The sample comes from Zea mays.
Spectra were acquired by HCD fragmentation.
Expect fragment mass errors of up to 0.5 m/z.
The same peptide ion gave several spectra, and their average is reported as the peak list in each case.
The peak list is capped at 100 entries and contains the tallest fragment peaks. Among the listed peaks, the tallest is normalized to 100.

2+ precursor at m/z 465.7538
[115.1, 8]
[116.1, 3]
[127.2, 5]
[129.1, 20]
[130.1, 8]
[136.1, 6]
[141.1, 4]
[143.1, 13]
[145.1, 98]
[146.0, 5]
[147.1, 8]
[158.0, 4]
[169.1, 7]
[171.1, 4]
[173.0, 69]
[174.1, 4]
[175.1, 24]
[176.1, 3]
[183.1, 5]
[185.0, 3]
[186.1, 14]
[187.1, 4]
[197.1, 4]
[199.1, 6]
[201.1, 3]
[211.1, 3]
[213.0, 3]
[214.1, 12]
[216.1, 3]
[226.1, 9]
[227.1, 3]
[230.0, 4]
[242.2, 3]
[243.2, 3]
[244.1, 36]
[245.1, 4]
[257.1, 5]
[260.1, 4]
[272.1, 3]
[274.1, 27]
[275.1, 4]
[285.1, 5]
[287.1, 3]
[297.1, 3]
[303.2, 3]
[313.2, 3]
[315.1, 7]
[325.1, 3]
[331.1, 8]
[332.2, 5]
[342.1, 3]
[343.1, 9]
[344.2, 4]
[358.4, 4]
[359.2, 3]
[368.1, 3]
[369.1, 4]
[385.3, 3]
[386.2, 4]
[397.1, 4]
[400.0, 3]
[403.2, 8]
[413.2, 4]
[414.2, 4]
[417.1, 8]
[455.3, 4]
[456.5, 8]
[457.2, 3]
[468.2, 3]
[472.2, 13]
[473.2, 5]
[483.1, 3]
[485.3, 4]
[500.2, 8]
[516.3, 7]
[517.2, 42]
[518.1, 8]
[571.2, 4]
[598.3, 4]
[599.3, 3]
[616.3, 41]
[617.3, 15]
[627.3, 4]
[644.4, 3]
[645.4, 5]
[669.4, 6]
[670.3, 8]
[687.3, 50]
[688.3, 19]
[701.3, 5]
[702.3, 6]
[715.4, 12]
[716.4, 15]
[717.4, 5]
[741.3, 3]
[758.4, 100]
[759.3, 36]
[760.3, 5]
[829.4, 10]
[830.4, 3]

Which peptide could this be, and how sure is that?
TAAAVNEVR (confidence 99%)

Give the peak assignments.
175.1 (y1) | 274.1 (y2) | 403.2 (y3) | 517.2 (y4) | 616.3 (y5) | 687.3 (y6) | 758.4 (y7) | 829.4 (y8) | 173.0 (b2) | 244.1 (b3) | 315.1 (b4) | 414.2 (b5) | 158.0 (y1-NH3) | 257.1 (y2-NH3) | 500.2 (y4-NH3) | 598.3 (y5-H2O) | 669.4 (y6-H2O) | 670.3 (y6-NH3) | 226.1 (b3-H2O) | 297.1 (b4-H2O) | 145.1 (a2) | 216.1 (a3) | 518.1 (y4 iso1) | 617.3 (y5 iso1) | 688.3 (y6 iso1) | 759.3 (y7 iso1) | 830.4 (y8 iso1)

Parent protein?
Uroporphyrinogen decarboxylase, chloroplastic (LES22, O81220), residues 151 to 159.